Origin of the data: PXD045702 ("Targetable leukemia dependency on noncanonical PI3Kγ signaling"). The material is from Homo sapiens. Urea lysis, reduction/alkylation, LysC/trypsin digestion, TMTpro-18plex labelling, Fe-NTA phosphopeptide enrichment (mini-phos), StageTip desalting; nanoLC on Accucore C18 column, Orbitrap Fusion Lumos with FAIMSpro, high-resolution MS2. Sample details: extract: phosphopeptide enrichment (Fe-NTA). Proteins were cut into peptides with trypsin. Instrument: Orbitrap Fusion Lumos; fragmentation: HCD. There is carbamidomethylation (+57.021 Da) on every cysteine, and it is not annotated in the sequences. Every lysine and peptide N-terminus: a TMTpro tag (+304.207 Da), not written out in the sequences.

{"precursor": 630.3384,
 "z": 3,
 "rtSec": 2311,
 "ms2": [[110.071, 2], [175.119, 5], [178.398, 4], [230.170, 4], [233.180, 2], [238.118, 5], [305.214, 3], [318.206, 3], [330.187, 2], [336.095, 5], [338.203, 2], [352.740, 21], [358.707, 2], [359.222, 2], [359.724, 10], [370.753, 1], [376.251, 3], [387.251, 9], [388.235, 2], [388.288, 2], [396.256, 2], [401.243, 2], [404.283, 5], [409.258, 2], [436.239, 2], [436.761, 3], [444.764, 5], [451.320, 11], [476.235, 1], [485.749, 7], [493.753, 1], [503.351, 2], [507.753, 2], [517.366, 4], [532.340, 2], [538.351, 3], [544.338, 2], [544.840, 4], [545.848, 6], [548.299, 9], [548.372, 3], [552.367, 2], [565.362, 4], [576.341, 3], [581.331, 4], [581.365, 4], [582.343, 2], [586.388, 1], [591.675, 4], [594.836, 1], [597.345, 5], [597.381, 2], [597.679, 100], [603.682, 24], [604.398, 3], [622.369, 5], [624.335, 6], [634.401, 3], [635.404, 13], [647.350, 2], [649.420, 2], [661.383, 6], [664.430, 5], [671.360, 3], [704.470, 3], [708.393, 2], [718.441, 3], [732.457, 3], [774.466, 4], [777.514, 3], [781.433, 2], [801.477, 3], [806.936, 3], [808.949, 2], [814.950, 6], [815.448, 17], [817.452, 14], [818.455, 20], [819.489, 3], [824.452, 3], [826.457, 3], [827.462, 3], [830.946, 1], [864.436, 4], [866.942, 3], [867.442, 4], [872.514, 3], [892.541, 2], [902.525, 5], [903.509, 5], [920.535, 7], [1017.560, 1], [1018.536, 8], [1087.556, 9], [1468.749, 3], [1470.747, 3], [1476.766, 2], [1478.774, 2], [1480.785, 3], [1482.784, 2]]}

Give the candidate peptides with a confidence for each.
AGDLLEDS[Phospho]PKR, probability 0.99

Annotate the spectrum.
ion	m/z
y1	175.119
intact tag	305.214
y3++	352.740
b1	376.251
y4-H3PO4++	387.251
y4++	436.239
y5-H3PO4++	444.764
y5++	493.753
b3	548.299
parent-H3PO4+++	597.679
y8-H3PO4++	622.369
parent-H2O+++	624.335
b4	661.383
y8++	671.360
y3	704.470
y10-H3PO4++	708.393
b5	774.466
b6	903.509
y6-H3PO4	1017.560
b7	1018.536
b8-H3PO4	1087.556

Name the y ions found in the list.
y1, y3, y4, y5 and y8.

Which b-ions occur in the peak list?
b1, b3, b4, b5, b6 and b7.

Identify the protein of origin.
Hepatoma-derived growth factor (HDGF, P51858), residues 158 to 168.

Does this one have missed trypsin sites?
1, C-terminal to K10.